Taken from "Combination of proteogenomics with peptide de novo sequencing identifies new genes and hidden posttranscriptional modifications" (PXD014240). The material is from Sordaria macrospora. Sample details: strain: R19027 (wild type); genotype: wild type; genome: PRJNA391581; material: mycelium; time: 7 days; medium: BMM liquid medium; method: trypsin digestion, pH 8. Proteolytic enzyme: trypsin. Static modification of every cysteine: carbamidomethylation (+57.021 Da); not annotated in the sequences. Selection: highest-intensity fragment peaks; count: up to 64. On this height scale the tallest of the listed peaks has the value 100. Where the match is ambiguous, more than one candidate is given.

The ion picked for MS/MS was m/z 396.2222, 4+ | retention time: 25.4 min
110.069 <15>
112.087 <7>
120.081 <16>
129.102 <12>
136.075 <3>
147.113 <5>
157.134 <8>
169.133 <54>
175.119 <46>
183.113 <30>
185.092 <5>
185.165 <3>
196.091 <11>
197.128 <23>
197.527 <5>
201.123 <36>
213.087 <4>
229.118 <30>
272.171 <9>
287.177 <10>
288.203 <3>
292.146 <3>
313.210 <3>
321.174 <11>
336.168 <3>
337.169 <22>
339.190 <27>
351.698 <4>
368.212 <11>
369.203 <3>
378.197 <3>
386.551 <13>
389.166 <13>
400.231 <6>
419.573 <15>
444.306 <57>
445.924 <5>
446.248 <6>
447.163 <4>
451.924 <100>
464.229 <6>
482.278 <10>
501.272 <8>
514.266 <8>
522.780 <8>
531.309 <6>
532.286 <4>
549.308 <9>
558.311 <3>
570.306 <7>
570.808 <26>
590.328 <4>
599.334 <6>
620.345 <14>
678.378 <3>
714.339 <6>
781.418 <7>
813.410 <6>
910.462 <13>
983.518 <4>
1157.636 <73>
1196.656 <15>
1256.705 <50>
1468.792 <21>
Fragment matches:
175.12	y1 +R
444.31	y3 +IR
287.18	y4²⁺ +E
351.70	y5²⁺ +E
522.78	y8²⁺ +GRE
1157.64	y9 +I
386.55	y9³⁺
1256.71	y10 +V
419.57	y10³⁺
451.92	y11³⁺ +P
1468.79	y12 +D
229.12	b2 +ID
313.21	y2-H2O
514.27	y8-NH3²⁺
570.81	y9-NH3²⁺
620.35	y10-NH3²⁺
201.12	a2
169.13	internal PV-CO
185.09	internal DP-CO
197.13	internal PV
213.09	internal DP
112.09	imm R-NH3
Top candidate: IDPVIGREEEIRR (99%)
Theoretical neutral mass: 1580.8635 Da
Mass error: -2.4 ppm
Backbone bonds with an ion: 9 of 12
Precursor neutral mass: 1580.860 Da
Order taken from the database: G6-E8, I11-R12